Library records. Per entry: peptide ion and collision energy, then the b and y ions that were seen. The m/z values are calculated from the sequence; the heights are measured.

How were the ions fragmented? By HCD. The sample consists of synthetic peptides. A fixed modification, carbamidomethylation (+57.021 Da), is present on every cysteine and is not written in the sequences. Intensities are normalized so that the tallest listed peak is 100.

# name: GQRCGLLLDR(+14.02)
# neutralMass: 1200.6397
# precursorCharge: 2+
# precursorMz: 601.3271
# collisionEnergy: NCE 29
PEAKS
186.087 Th, 14 (b(2)+)
189.135 Th, 97 (y(1)+)
304.162 Th, 3 (y(2)+)
342.188 Th, 11 (b(3)+)
393.208 Th, 2 (b(7)++)
417.246 Th, 8 (y(3)+)
502.219 Th, 2 (b(4)+)
508.787 Th, 8 (y(8)++)
530.330 Th, 11 (y(4)+)
672.325 Th, 8 (b(6)+)
700.435 Th, 11 (y(6)+)
785.409 Th, 10 (b(7)+)
860.466 Th, 24 (y(7)+)
898.493 Th, 10 (b(8)+)
1013.520 Th, 100 (b(9)+)

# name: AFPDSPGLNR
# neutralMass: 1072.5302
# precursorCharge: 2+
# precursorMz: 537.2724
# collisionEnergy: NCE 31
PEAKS
175.119 Th, 3 (y(1)+)
219.113 Th, 9 (b(2)+)
278.664 Th, 6 (y(5)++)
289.162 Th, 2 (y(2)+)
322.180 Th, 5 (y(6)++)
402.246 Th, 2 (y(3)+)
428.220 Th, 100 (y(8)++)
459.267 Th, 10 (y(4)+)
501.754 Th, 4 (y(9)++)
556.320 Th, 49 (y(5)+)
643.352 Th, 69 (y(6)+)
758.379 Th, 38 (y(7)+)
855.432 Th, 66 (y(8)+)

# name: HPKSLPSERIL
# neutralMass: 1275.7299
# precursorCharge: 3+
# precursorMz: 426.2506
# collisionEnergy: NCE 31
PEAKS
132.102 Th, 4 (y(1)+)
225.627 Th, 3 (b(4)++)
235.119 Th, 27 (b(2)+)
282.169 Th, 5 (b(5)++)
330.695 Th, 2 (b(6)++)
357.711 Th, 42 (y(6)++)
363.214 Th, 2 (b(3)+)
401.287 Th, 9 (y(3)+)
450.246 Th, 5 (b(4)+)
516.783 Th, 2 (b(9)++)
521.816 Th, 3 (y(9)++)
530.330 Th, 20 (y(4)+)
563.330 Th, 9 (b(5)+)
570.343 Th, 4 (y(10)++)
617.362 Th, 100 (y(5)+)
714.414 Th, 99 (y(6)+)
827.499 Th, 4 (y(7)+)
914.531 Th, 16 (y(8)+)
1042.625 Th, 1 (y(9)+)

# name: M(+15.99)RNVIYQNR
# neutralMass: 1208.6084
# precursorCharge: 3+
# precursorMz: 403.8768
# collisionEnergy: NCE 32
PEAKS
175.119 Th, 18 (y(1)+)
209.597 Th, 2 (b(3)++)
259.131 Th, 2 (b(4)++)
289.162 Th, 9 (y(2)+)
290.646 Th, 1 (y(4)++)
304.144 Th, 2 (b(2)+)
347.188 Th, 8 (y(5)++)
417.220 Th, 25 (y(3)+)
418.187 Th, 34 (b(3)+)
517.255 Th, 69 (b(4)+)
518.256 Th, 16 (b(8)++)
580.284 Th, 100 (y(4)+)
630.339 Th, 10 (b(5)+)
693.368 Th, 16 (y(5)+)

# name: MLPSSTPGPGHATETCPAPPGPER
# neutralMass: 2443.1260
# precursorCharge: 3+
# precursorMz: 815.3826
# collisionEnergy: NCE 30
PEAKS
175.119 Th, 3 (y(1)+)
245.132 Th, 11 (b(2)+)
326.674 Th, 34 (y(6)++)
401.214 Th, 2 (y(3)+)
410.719 Th, 9 (y(8)++)
490.735 Th, 2 (y(9)++)
555.289 Th, 10 (y(5)+)
652.341 Th, 52 (y(6)+)
723.378 Th, 7 (y(7)+)
820.431 Th, 54 (y(8)+)
837.389 Th, 11 (y(16)++)
865.899 Th, 6 (y(17)++)
914.426 Th, 100 (y(18)++)
964.950 Th, 11 (y(19)++)
980.462 Th, 8 (y(9)+)
1008.466 Th, 17 (y(20)++)
1051.982 Th, 18 (y(21)++)
1081.510 Th, 8 (y(10)+)
1100.508 Th, 62 (y(22)++)
1210.552 Th, 2 (y(11)+)
1311.600 Th, 8 (y(12)+)
1382.637 Th, 7 (y(13)+)

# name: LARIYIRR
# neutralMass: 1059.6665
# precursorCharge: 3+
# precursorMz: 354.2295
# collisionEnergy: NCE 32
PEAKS
175.119 Th, 100 (y(1)+)
309.192 Th, 2 (b(5)++)
331.220 Th, 3 (y(2)+)
341.230 Th, 8 (b(3)+)
360.729 Th, 8 (y(5)++)
443.785 Th, 4 (b(7)++)
474.299 Th, 4 (y(7)++)
607.367 Th, 4 (y(4)+)
617.377 Th, 7 (b(5)+)
730.461 Th, 3 (b(6)+)

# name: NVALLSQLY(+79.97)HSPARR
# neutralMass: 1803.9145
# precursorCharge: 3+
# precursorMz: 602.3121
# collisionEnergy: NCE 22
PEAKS
214.119 Th, 17 (b(2)+)
285.156 Th, 8 (b(3)+)
398.240 Th, 4 (b(4)+)
511.324 Th, 2 (b(5)+)
604.290 Th, 2 (y(9)++)
647.806 Th, 13 (y(10)++)
704.348 Th, 21 (y(11)++)
760.890 Th, 23 (y(12)++)
796.409 Th, 100 (y(13)++)

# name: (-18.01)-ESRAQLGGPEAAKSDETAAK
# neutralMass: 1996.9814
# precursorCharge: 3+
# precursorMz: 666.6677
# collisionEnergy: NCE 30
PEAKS
147.113 Th, 49 (y(1)+)
218.150 Th, 34 (y(2)+)
289.187 Th, 12 (y(3)+)
334.180 Th, 3 (b(6)++)
355.172 Th, 8 (b(3)+)
362.690 Th, 9 (b(7)++)
390.235 Th, 21 (y(4)+)
391.201 Th, 11 (b(8)++)
425.219 Th, 21 (y(8)++)
426.210 Th, 5 (b(4)+)
439.728 Th, 7 (b(9)++)
460.738 Th, 13 (y(9)++)
496.256 Th, 31 (y(10)++)
504.249 Th, 24 (b(10)++)
519.277 Th, 21 (y(5)+)
539.767 Th, 10 (b(11)++)
554.268 Th, 31 (b(5)+)
609.304 Th, 31 (y(12)++)
634.304 Th, 16 (y(6)+)
637.815 Th, 19 (y(13)++)
682.849 Th, 8 (b(14)++)
721.336 Th, 88 (y(7)+)
722.868 Th, 8 (y(15)++)
724.374 Th, 38 (b(7)+)
740.363 Th, 17 (b(15)++)
781.395 Th, 100 (b(8)+)
804.884 Th, 14 (b(16)++)
849.431 Th, 41 (y(8)+)
855.408 Th, 7 (b(17)++)
890.927 Th, 11 (b(18)++)
920.468 Th, 41 (y(9)+)
926.445 Th, 13 (b(19)++)
991.505 Th, 21 (y(10)+)
1007.490 Th, 49 (b(10)+)
1078.528 Th, 35 (b(11)+)
1120.548 Th, 12 (y(11)+)
1149.565 Th, 52 (b(12)+)

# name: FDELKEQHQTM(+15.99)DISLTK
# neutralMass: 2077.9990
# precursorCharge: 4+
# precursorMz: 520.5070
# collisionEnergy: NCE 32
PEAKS
147.113 Th, 27 (y(1)+)
248.160 Th, 56 (y(2)+)
263.103 Th, 26 (b(2)+)
361.245 Th, 14 (y(3)+)
385.852 Th, 2 (b(9)+++)
392.145 Th, 15 (b(3)+)
419.535 Th, 4 (b(10)+++)
448.277 Th, 100 (y(4)+)
468.547 Th, 1 (b(11)+++)
505.229 Th, 10 (b(4)+)
506.889 Th, 7 (b(12)+++)
514.246 Th, 7 (b(8)++)
525.600 Th, 1 (y(13)+++)
561.361 Th, 13 (y(5)+)
563.294 Th, 11 (y(14)+++)
578.275 Th, 10 (b(9)++)
595.298 Th, 7 (y(10)++)
606.308 Th, 4 (y(15)+++)
611.289 Th, 1 (b(15)+++)
628.799 Th, 21 (b(10)++)
633.324 Th, 4 (b(5)+)
644.651 Th, 24 (y(16)+++)
644.972 Th, 26 (b(16)+++)
659.327 Th, 1 (y(11)++)
676.388 Th, 16 (y(6)+)
702.317 Th, 7 (b(11)++)
723.848 Th, 7 (y(12)++)
759.830 Th, 41 (b(12)++)
762.367 Th, 4 (b(6)+)
787.896 Th, 8 (y(13)++)
823.423 Th, 5 (y(7)+)
844.438 Th, 5 (y(14)++)
890.425 Th, 3 (b(7)+)
924.471 Th, 5 (y(8)+)
1027.484 Th, 4 (b(8)+)
1052.529 Th, 1 (y(9)+)

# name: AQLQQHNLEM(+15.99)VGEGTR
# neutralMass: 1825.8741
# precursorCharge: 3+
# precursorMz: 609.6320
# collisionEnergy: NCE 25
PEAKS
175.119 Th, 1 (y(1)+)
200.103 Th, 53 (b(2)+)
309.664 Th, 1 (y(6)++)
313.187 Th, 9 (b(3)+)
333.188 Th, 8 (y(3)+)
383.182 Th, 7 (y(7)++)
410.707 Th, 4 (b(7)++)
441.246 Th, 3 (b(4)+)
447.703 Th, 2 (y(8)++)
462.231 Th, 7 (y(4)+)
467.249 Th, 8 (b(8)++)
504.245 Th, 1 (y(9)++)
519.252 Th, 51 (y(5)+)
531.770 Th, 13 (b(9)++)
561.266 Th, 2 (y(10)++)
569.304 Th, 2 (b(5)+)
605.288 Th, 27 (b(10)++)
618.321 Th, 24 (y(6)+)
629.796 Th, 9 (y(11)++)
654.822 Th, 5 (b(11)++)
683.333 Th, 2 (b(12)++)
693.825 Th, 10 (y(12)++)
706.363 Th, 2 (b(6)+)
747.854 Th, 2 (b(13)++)
757.854 Th, 20 (y(13)++)
765.356 Th, 21 (y(7)+)
814.396 Th, 100 (y(14)++)
820.406 Th, 3 (b(7)+)
894.399 Th, 10 (y(8)+)
933.490 Th, 5 (b(8)+)
1007.483 Th, 3 (y(9)+)
1062.533 Th, 5 (b(9)+)
1121.526 Th, 3 (y(10)+)
1209.568 Th, 1 (b(10)+)
1258.584 Th, 2 (y(11)+)

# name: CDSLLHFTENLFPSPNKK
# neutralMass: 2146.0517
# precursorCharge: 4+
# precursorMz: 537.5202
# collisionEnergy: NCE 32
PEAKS
147.113 Th, 5 (y(1)+)
275.208 Th, 3 (y(2)+)
276.065 Th, 9 (b(2)+)
335.698 Th, 23 (y(6)++)
363.097 Th, 4 (b(3)+)
363.666 Th, 2 (b(6)++)
389.251 Th, 2 (y(3)+)
409.232 Th, 5 (y(7)++)
437.200 Th, 2 (b(7)++)
476.181 Th, 2 (b(4)+)
486.303 Th, 34 (y(4)+)
487.724 Th, 5 (b(8)++)
552.245 Th, 14 (b(9)++)
573.336 Th, 14 (y(5)+)
589.265 Th, 2 (b(5)+)
609.266 Th, 55 (b(10)++)
665.808 Th, 12 (b(11)++)
670.388 Th, 100 (y(6)+)
726.324 Th, 4 (b(6)+)
817.457 Th, 5 (y(7)+)
873.392 Th, 4 (b(7)+)
974.440 Th, 4 (b(8)+)
1103.483 Th, 10 (b(9)+)
1217.526 Th, 23 (b(10)+)
1330.610 Th, 3 (b(11)+)

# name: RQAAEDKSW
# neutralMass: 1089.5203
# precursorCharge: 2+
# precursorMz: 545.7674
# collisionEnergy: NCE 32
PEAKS
205.097 Th, 37 (y(1)+)
292.129 Th, 59 (y(2)+)
356.204 Th, 6 (b(3)+)
400.206 Th, 5 (b(7)++)
420.224 Th, 9 (y(3)+)
427.241 Th, 13 (b(4)+)
443.723 Th, 77 (b(8)++)
535.251 Th, 5 (y(4)+)
556.284 Th, 41 (b(5)+)
671.311 Th, 100 (b(6)+)
799.406 Th, 89 (b(7)+)
886.438 Th, 17 (b(8)+)